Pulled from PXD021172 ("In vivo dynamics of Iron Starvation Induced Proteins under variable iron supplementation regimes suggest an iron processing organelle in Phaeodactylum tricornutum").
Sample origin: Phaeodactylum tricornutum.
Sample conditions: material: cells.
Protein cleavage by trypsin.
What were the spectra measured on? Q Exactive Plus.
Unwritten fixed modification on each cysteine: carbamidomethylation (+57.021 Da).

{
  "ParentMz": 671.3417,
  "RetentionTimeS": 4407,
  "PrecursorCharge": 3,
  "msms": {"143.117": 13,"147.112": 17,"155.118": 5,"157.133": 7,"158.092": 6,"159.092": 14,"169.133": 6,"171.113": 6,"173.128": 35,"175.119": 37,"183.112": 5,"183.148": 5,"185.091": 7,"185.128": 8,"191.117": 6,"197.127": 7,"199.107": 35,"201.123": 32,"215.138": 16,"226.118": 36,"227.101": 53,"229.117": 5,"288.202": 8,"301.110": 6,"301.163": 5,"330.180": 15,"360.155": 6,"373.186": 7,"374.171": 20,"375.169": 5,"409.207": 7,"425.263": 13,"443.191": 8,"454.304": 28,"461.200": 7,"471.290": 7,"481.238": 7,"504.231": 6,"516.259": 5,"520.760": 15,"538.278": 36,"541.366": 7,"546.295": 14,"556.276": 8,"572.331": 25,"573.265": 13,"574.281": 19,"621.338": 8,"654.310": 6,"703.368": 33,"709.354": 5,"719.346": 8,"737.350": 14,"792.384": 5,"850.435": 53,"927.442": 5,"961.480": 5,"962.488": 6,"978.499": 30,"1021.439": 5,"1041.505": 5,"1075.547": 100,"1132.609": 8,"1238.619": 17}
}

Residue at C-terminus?
R, that is, arginine.

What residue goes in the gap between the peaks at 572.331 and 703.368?
The interval measures 131.037 and matches methionine (M), residue mass 131.040.

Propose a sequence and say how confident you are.
LSPEFSLYPQFMFHLR
Confidence in the match: very strong, 99%

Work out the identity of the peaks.
| m/z | ion |
|---|---|
| 1075.547 | y8 |
| 850.435 | y6 |
| 227.101 | int. PE |
| 175.119 | y1 |
| 226.118 | int. PQ |
| 538.278 | y8++ |
| 173.128 | a2 |
| 199.107 | int. PE-CO |
| 703.368 | y5 |
| 201.123 | b2 |
| 978.499 | y7 |
| 572.331 | y4 |
| 374.171 | int. PEF |
| 574.281 | b5 |
| 1238.619 | y9 |
| 546.295 | a5 |
| 737.350 | int. PEFSLY |
| 425.263 | y3 |
| 288.202 | y2 |
| 556.276 | b5-H2O |
| 461.200 | int. SPEF |
| 373.186 | int. PQF |
| 481.238 | y7-NH3++ |
| 185.091 | int. SP |
| 409.207 | b4-H2O |
| 158.092 | y1-NH3 |
| 962.488 | y7-NH3 iso1 |
| 183.112 | b2-H2O |
| 961.480 | y7-NH3 |

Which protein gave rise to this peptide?
Protein transport protein SEC23 (Sec23, B7FP49), residues 568 to 583.

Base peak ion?
m/z 1075.547, ion y8, the last 8 residues (PQFMFHLR), charge 1+.

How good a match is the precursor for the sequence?
Compared with the calculated m/z (671.3415), the error amounts to +0.3 ppm.

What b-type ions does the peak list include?
b2 and b5.